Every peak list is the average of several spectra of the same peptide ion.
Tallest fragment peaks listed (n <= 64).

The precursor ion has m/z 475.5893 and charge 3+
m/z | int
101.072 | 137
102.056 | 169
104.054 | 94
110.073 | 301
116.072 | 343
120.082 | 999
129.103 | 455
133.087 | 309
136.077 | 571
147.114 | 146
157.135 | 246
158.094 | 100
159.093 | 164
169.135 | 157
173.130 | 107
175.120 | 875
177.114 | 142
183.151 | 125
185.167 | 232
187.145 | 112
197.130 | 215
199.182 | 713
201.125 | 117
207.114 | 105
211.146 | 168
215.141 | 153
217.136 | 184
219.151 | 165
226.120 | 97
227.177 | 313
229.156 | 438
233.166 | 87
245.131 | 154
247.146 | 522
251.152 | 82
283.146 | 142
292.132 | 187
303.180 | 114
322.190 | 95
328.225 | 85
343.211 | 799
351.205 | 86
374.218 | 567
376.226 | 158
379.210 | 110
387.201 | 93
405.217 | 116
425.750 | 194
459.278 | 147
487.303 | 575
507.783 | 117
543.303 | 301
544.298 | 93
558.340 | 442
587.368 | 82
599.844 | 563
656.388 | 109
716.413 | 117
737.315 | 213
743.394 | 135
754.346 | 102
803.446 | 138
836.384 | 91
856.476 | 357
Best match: YQLYGELALAQR
Estimated confidence: very high, 99%
Modifications: none | Monoisotopic mass: 1423.7460 Da | Bonds covered: 8 of 11 | Protein match: Ribonuclease G (rng, P0A9J0) | Residues: 207-218 | Organism: Escherichia coli
Peak assignments: 175.120: y(1); 303.180: y(2); 374.218: y(3); 487.303: y(4); 558.340: y(5); 292.132: b(2); 405.217: b(3); 754.346: b(6); 158.094: y(1)-NH3; 737.315: b(6)-NH3; 101.072: imm(Q); 102.056: imm(E); 136.077: imm(Y)

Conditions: The biological source of the sample is Escherichia coli. For these spectra the fragmentation method was HCD.